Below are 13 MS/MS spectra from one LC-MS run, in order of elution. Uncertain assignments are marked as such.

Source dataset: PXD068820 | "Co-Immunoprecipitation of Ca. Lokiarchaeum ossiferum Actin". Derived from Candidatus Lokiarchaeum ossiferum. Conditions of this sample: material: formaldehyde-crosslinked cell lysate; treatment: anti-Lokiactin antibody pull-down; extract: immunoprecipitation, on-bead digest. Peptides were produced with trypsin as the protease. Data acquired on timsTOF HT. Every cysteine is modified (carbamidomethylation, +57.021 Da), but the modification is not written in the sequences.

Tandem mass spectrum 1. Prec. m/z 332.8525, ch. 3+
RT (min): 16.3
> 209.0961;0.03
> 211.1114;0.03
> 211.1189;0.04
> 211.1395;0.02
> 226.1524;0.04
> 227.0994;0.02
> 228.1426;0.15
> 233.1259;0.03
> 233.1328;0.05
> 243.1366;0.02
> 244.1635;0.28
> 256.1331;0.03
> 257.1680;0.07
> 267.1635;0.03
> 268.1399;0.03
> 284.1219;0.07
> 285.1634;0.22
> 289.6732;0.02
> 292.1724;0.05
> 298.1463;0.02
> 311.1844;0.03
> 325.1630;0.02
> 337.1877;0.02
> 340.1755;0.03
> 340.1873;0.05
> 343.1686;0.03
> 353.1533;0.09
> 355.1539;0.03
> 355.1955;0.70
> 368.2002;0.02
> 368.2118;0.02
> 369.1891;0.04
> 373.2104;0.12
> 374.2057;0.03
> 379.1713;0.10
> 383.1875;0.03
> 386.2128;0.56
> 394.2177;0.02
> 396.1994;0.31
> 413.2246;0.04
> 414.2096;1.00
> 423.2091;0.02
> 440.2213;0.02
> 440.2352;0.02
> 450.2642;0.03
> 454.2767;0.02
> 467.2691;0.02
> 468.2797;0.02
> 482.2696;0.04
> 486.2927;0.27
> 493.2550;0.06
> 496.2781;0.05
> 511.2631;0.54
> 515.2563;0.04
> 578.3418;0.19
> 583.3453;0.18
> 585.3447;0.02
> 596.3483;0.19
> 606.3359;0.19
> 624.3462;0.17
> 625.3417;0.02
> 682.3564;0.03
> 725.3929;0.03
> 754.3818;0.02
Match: ARGQ[+0.9840]PLEPK
Posterior probability: 0.99
Close rivals: nothing close
Modifications: deamidation on Q4 | Theoretical neutral mass: 995.5400 Da | Cleavages seen: 6 of 8
Fragment assignments:
211.12 b2-NH3
228.14 b2
244.16 y2
256.13 b5++
257.17 a3
268.14 b3-NH3
284.12 internal GQ[+0.9840]P
285.16 b3
292.17 y5++
340.19 internal Q[+0.9840]PL
355.20 y3-H2O
368.20 b7-H2O++
373.21 y3
386.21 a4
396.20 b4-H2O
414.21 b4
468.28 y4-H2O
486.29 y4
493.26 b5-H2O
511.26 b5
583.35 y5
596.35 a6
606.34 b6-H2O
624.35 b6

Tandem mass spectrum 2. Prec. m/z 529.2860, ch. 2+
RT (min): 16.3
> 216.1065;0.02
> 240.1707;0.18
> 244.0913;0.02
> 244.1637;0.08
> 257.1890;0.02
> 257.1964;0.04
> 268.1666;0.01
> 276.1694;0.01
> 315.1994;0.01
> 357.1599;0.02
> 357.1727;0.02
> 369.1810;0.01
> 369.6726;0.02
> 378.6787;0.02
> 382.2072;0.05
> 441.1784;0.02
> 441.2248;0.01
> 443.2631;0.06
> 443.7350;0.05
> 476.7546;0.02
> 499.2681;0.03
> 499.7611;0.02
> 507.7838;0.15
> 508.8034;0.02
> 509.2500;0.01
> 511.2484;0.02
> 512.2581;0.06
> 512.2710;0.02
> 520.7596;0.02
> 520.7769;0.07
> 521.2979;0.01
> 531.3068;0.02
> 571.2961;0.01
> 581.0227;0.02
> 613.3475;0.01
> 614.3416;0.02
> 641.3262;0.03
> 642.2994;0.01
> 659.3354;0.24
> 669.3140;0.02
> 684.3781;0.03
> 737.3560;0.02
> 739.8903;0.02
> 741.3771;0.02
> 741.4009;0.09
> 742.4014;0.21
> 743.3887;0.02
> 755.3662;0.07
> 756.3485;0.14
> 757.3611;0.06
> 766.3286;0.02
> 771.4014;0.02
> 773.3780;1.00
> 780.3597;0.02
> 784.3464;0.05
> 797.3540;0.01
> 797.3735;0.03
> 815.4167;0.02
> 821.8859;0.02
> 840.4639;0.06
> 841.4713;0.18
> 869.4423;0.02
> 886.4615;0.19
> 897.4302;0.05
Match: SQVGATISHR via the M+2 peak
Posterior probability: 0.75
Close rivals: something else (confidence 0.25)
Fragment assignments:
441.22 b9++
613.35 y5
684.38 y6
741.40 y7
742.40 y7 13C
840.46 y8
841.47 y8 13C

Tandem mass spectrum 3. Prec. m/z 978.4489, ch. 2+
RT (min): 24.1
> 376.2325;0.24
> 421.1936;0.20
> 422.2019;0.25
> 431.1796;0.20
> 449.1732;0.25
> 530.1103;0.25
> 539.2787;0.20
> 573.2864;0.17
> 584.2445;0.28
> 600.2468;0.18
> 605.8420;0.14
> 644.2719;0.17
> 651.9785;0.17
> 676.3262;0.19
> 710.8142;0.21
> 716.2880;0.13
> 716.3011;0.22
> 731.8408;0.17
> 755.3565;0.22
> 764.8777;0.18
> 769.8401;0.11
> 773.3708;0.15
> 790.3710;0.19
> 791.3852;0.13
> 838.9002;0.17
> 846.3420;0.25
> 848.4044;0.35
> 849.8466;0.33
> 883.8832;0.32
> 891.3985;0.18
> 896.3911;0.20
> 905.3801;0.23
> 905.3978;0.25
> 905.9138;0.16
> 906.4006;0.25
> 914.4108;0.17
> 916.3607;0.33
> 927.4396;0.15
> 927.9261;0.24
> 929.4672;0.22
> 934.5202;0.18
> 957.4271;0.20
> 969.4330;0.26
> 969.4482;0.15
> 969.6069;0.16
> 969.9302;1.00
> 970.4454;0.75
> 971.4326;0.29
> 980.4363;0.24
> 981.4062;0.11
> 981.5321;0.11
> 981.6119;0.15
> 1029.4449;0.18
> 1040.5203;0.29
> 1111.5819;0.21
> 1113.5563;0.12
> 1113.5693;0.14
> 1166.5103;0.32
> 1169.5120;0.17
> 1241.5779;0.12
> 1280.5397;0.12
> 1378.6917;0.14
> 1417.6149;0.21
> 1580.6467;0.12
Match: TCSVMHEALHNHYTQK
Posterior probability: 0.99
Close rivals: nothing close
Modifications: only the fixed ones | Theoretical neutral mass: 1954.8778 Da | Cleavages seen: 10 of 15
Fragment assignments:
539.28 y4
716.29 b6
773.37 y6-NH3
790.37 y6
838.90 y14-H2O++
896.39 b15-H2O++
905.40 b15++
916.36 b8
927.44 y7
927.93 y15++
969.45 prec-H2O++
969.93 prec-NH3++
1029.44 b9
1040.52 y8
1111.58 y9
1166.51 b10
1280.54 b11
1417.61 b12
1580.65 b13

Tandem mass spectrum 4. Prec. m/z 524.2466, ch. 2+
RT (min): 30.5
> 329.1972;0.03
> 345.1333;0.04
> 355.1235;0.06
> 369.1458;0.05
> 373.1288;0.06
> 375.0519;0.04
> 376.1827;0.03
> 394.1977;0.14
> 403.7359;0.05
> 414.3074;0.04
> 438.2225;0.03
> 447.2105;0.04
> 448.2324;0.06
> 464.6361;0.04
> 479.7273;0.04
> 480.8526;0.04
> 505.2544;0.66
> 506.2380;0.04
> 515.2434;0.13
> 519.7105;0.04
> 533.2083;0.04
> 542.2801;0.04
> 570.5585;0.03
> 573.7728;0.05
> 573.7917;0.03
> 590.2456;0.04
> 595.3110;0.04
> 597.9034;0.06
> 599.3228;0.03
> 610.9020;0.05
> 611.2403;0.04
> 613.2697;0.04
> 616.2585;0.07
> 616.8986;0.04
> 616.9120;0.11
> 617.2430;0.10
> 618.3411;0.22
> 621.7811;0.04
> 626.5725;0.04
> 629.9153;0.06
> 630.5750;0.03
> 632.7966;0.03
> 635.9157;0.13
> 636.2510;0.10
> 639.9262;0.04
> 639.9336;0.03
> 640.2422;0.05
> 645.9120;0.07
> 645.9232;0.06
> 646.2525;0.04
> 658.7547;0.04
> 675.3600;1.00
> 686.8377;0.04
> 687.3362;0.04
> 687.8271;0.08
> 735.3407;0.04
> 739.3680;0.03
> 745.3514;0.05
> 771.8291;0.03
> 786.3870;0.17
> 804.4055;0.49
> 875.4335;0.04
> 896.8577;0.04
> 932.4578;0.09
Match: N[+0.9840]GAEGIGLCR
Posterior probability: 0.99
Close rivals: nothing close
Modifications: deamidation on N1 | Theoretical neutral mass: 1046.4815 Da | Cleavages seen: 7 of 9
Fragment assignments:
355.12 b4-H2O
373.13 b4
438.22 y8++
448.23 y3
505.25 y4
515.24 prec-H2O++
618.34 y5
675.36 y6
786.39 y7-H2O
804.41 y7
875.43 y8
932.46 y9

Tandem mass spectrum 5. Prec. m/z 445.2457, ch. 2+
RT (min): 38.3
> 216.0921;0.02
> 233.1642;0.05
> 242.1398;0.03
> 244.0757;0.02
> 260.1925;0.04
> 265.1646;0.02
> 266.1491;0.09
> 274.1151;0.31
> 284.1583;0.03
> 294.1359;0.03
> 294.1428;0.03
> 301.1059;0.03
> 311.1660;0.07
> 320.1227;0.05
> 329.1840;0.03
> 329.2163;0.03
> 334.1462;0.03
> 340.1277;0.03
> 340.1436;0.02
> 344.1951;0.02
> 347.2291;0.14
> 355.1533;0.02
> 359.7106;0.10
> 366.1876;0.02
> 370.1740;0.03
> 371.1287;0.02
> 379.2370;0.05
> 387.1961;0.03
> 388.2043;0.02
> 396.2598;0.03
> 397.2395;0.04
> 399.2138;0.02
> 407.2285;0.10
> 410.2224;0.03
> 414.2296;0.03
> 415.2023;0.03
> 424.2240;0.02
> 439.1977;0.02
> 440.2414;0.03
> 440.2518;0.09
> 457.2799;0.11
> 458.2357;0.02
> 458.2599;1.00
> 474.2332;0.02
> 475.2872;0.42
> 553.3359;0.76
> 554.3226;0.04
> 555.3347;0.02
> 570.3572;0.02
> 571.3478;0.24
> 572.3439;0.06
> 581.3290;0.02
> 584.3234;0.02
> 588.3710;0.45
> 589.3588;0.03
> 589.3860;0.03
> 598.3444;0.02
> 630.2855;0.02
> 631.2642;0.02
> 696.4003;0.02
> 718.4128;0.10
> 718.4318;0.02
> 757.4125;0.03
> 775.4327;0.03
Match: unidentified

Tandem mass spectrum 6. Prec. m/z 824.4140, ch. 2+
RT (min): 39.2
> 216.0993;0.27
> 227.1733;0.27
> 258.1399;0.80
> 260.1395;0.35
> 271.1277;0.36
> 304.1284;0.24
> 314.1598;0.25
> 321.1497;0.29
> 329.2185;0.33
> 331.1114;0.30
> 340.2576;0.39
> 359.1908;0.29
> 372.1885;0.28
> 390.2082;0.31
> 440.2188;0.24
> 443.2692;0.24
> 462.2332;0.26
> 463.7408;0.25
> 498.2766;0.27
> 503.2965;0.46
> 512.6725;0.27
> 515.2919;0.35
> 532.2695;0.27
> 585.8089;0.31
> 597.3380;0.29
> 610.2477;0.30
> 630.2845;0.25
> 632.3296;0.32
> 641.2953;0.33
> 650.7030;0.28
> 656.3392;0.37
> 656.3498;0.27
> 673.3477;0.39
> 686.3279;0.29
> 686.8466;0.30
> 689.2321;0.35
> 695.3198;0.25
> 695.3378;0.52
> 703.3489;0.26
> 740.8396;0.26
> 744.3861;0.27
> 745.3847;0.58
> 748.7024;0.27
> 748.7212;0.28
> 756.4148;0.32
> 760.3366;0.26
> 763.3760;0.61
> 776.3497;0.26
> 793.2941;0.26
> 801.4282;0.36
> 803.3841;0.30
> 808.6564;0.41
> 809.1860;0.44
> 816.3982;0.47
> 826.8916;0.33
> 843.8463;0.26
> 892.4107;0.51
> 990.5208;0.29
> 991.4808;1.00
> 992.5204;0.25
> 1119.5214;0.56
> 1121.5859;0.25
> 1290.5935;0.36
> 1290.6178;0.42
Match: SAVVGGGGAVEMELSQR via the M+1 peak
Posterior probability: 0.99
Close rivals: nothing close
Modifications: none | Theoretical neutral mass: 1645.8094 Da | Cleavages seen: 9 of 16
Fragment assignments:
258.14 b3
390.21 y3
503.30 y4
632.33 y5
656.34 b9
686.33 y14-H2O++
695.34 y14++
763.38 y6
892.41 y7
991.48 y8
1119.52 y10
1290.62 y13

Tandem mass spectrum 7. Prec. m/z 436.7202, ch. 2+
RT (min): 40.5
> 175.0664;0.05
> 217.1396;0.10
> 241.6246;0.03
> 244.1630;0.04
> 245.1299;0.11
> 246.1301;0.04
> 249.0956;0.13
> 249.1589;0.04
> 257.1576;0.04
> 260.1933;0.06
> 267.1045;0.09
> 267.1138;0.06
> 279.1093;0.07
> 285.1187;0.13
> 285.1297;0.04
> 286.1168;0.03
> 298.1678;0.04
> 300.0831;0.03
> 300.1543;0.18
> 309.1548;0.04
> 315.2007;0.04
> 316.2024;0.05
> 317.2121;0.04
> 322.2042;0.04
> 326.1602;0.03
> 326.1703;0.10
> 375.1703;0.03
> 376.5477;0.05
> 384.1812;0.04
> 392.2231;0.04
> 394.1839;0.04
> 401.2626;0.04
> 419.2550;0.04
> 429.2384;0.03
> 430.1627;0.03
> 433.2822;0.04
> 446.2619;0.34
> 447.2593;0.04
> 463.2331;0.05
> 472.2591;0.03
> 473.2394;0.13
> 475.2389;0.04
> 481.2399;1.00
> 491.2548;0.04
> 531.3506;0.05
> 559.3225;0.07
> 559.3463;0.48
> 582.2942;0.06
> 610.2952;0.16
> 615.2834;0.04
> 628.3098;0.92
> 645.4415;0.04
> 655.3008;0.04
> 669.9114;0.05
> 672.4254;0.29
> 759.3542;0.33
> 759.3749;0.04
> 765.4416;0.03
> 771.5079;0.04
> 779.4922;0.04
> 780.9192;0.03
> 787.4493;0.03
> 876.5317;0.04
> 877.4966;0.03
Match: LMFPVEH
Posterior probability: 0.99
Close rivals: nothing close
Modifications: none | Theoretical neutral mass: 871.4262 Da | Cleavages seen: 5 of 6
Fragment assignments:
217.14 a2
245.13 b2
267.10 y2-H2O
285.12 y2
326.17 internal PVE
384.18 y3
463.23 y4-H2O
473.24 internal FPVE
475.24 internal MFPV
481.24 y4
610.30 y5-H2O
628.31 y5
759.35 y6

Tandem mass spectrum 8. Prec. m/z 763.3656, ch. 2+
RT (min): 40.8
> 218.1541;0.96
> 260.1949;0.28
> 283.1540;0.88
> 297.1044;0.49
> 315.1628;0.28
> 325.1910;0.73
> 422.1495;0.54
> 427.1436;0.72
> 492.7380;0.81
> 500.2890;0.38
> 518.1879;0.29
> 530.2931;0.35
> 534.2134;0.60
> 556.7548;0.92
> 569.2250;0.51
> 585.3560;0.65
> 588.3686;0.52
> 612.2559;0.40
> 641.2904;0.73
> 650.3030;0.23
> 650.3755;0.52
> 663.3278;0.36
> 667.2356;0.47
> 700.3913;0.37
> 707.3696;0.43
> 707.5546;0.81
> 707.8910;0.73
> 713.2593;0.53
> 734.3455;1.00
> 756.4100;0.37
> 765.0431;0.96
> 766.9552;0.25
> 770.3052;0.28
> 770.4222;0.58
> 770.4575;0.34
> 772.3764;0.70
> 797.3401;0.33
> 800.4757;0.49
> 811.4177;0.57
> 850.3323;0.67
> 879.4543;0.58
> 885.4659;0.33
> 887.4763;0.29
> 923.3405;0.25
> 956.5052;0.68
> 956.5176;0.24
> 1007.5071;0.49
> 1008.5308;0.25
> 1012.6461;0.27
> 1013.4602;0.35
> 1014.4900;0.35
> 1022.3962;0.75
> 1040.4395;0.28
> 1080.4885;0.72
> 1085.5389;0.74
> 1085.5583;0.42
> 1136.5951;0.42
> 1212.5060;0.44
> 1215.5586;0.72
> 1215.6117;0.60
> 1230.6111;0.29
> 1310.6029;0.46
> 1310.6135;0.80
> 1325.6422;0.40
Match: FYEEADANPIDIK via the M+1 peak
Posterior probability: 0.85
Close rivals: something else (confidence 0.15)
Modifications: none | Theoretical neutral mass: 1523.7144 Da | Cleavages seen: 5 of 12
Fragment assignments:
260.19 y2
569.23 b4
585.36 y5
885.47 y8
923.34 b8-NH3
956.51 y9
1085.54 y10

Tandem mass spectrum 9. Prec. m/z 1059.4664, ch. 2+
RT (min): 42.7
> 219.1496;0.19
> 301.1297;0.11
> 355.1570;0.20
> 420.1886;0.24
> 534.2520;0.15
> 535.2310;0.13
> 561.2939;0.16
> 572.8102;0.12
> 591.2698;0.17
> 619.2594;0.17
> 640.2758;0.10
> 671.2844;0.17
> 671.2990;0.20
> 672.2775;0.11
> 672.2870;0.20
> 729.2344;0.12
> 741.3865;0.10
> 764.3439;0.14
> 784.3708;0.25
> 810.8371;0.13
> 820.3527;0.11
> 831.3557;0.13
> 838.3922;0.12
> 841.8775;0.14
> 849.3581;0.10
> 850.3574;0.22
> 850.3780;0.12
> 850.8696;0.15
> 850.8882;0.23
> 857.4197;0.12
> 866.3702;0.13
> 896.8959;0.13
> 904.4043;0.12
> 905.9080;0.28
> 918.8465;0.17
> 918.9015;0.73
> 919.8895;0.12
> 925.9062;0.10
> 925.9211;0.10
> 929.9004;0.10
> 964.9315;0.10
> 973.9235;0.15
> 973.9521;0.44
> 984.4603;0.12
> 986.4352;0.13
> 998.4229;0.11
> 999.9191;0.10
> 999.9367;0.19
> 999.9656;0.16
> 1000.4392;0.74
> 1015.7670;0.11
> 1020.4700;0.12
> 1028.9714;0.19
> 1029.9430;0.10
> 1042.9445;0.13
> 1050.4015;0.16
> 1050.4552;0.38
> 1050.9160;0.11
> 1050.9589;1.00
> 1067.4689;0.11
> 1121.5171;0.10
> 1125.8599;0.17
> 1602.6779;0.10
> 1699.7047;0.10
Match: GDVFTCSVMHEALHNHYT
Posterior probability: 0.75
Close rivals: something else (confidence 0.25)
Fragment assignments:
420.19 y3
671.28 y5
784.37 y6
838.39 y7-NH3
850.38 y14++
866.37 b8
964.93 y16-NH3++
984.46 y8
999.94 b17++
1050.46 prec-H2O++
1050.96 prec-NH3++
1121.52 y9
1699.70 y14

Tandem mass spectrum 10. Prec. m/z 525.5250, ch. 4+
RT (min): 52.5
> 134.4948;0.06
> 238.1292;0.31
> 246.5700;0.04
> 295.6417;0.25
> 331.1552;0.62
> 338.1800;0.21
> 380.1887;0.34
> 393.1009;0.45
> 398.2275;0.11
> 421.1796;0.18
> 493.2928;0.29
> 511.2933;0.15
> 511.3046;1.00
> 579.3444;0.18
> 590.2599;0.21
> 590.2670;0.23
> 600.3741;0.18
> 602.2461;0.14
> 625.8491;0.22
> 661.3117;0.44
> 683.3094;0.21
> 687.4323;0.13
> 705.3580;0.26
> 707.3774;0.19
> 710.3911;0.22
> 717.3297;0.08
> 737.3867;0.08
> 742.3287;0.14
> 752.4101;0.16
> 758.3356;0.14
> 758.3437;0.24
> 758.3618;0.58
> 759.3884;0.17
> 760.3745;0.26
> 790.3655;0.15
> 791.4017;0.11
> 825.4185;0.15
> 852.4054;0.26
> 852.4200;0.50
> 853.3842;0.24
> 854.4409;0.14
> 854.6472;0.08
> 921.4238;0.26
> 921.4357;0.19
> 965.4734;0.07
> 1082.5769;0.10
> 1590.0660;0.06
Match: FLHLPEDIIVYPAHDYR via the M+1 peak
Posterior probability: 0.99
Close rivals: nothing close
Modifications: none | Theoretical neutral mass: 2097.0684 Da | Cleavages seen: 8 of 16
Fragment assignments:
295.64 y4++
331.16 y5++
338.18 y2
493.29 b4-H2O
511.30 b4
590.27 y4
661.31 y5
710.39 b12-H2O++
737.39 b6
758.36 y6
852.42 b7
921.42 y7

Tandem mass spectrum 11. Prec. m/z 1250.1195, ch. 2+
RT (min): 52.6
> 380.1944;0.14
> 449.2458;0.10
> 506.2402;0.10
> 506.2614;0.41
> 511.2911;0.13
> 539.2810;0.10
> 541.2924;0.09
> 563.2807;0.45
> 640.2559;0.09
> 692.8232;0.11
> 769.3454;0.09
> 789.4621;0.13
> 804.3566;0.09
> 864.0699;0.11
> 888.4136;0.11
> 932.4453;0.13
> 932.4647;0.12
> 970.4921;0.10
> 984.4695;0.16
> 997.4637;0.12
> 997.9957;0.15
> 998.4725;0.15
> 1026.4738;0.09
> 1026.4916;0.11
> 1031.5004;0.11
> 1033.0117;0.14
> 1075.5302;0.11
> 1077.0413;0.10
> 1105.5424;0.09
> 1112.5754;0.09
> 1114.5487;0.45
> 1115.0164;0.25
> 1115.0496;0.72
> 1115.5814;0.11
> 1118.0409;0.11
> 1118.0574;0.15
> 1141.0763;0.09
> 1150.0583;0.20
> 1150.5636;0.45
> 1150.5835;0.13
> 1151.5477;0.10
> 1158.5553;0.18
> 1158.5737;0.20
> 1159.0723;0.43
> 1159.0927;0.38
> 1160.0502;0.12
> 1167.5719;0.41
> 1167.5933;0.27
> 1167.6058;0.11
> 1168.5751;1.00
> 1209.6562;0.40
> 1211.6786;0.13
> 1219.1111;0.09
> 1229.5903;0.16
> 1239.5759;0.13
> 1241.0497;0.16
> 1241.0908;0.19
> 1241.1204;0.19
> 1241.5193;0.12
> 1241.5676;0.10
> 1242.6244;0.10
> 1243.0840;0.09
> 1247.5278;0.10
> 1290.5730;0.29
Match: TVAPSTCSKPTCPPPELLGGPSVF
Posterior probability: 0.90
Close rivals: nothing close
Modifications: only the fixed ones | Theoretical neutral mass: 2498.2185 Da | Cleavages seen: 11 of 23
Fragment assignments:
449.25 y4
506.26 y5
539.28 b6-H2O
563.28 y6
789.46 y8
804.36 b8
932.45 b9
1105.54 y21-H2O++
1114.55 y21++
1115.05 y21++ 13C
1118.04 b22++
1150.06 y22++
1150.56 y22++ 13C
1158.57 b23-H2O++
1159.07 b23-NH3++
1167.57 b23++
1209.66 y12
1241.12 prec-H2O++
1290.57 b12

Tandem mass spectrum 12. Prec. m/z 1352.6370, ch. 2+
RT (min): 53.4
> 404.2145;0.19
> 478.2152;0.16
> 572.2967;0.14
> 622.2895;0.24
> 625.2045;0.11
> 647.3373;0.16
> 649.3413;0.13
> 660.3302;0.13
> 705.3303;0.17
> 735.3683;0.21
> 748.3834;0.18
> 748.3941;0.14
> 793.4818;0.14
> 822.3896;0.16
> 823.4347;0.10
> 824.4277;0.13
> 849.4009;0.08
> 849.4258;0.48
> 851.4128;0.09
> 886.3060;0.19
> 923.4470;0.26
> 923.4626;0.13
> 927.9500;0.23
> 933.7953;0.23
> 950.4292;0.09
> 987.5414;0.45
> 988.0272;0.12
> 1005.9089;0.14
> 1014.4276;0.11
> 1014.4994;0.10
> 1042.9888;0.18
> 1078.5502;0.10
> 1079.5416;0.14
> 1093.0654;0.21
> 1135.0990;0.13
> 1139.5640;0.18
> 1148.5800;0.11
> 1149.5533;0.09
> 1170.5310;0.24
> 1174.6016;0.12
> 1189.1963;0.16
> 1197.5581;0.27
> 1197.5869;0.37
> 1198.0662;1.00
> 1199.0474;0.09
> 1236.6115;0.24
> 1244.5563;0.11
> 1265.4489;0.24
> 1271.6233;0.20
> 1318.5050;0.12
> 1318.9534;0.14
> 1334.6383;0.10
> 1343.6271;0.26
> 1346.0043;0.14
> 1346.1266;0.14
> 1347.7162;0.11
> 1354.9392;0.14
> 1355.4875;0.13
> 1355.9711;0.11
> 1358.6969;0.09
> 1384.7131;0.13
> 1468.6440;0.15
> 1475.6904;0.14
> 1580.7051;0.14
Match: YFPDVTVTW[+15.9949]EVDGTTQTTGIENSK
Posterior probability: 0.35
Close rivals: something else (confidence 0.65)
Fragment assignments:
572.30 y5-H2O
622.29 b5
647.34 y6
705.33 b6-H2O
748.38 y7
822.39 b7
849.43 y8
923.45 b8
1078.55 y10
1197.56 y22++
1236.61 y12
1343.63 prec-H2O++
1468.64 b12

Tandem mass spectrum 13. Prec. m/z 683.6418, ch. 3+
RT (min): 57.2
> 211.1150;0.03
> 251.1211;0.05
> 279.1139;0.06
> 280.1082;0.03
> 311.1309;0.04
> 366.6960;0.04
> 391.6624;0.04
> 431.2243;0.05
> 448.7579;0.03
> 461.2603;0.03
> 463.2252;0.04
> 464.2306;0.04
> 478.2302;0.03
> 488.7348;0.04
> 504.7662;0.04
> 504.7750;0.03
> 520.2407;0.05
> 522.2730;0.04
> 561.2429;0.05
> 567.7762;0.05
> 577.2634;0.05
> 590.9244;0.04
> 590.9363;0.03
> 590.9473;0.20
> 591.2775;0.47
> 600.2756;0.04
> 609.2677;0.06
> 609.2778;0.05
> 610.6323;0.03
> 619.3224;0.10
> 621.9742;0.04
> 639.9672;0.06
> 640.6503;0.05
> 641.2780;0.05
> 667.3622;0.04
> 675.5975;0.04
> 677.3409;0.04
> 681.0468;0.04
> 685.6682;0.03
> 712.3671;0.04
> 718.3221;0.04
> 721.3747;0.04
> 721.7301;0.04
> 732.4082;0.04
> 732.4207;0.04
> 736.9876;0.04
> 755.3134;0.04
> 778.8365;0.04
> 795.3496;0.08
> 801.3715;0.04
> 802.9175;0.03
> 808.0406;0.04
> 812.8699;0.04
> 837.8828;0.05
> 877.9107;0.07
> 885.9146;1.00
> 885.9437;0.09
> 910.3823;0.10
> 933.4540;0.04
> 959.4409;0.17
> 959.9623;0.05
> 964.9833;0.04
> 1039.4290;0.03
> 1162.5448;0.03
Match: MFPVEHGVIEDWMAMEK
Posterior probability: 0.85
Close rivals: something else (confidence 0.15)
Modifications: none | Theoretical neutral mass: 2047.9206 Da | Cleavages seen: 7 of 16
Fragment assignments:
251.12 a2
279.11 b2
478.23 y4
590.95 y15+++
609.28 y5
619.32 internal PVEHGV
639.97 y16+++
778.84 y13-H2O++
795.35 y6
812.87 b14-H2O++
885.91 y15++
910.38 y7
959.44 y16++
1039.43 y8